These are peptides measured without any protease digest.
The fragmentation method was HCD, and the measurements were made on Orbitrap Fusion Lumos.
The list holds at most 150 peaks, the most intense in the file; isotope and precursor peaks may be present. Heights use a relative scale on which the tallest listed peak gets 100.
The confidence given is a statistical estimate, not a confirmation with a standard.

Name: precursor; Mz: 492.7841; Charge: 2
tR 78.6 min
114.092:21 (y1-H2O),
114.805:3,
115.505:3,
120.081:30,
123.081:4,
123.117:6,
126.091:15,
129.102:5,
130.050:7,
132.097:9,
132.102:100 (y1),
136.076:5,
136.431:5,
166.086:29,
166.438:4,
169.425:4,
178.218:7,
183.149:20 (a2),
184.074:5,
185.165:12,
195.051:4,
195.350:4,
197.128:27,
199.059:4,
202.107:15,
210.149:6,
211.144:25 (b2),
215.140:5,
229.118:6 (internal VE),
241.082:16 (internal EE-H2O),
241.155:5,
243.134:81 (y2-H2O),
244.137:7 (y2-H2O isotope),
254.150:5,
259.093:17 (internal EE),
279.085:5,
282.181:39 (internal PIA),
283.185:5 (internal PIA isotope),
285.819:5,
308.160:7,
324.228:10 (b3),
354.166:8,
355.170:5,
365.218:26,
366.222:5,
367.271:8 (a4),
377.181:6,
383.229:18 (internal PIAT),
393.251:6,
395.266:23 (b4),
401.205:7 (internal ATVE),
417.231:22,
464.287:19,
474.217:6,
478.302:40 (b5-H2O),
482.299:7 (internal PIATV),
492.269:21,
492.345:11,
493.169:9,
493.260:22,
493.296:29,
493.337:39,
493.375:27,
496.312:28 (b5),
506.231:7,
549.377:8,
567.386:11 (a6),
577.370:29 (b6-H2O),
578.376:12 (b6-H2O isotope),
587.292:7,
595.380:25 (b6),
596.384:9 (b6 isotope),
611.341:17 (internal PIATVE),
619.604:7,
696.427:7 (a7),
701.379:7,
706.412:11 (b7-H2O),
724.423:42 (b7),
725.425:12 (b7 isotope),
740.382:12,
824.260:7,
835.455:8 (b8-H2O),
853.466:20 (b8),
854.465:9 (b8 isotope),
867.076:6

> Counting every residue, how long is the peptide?
A total of 9 residues.

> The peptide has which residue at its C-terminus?
Leucine or isoleucine, L/I.

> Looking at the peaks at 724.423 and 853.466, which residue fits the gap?
The gap equals 129.043 and corresponds to glutamate (E), which has a residue mass of 129.043.

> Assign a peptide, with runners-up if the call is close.
- LPIATVEEL, 98%

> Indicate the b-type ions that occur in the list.
b2, b3, b4, b5, b6, b7 and b8.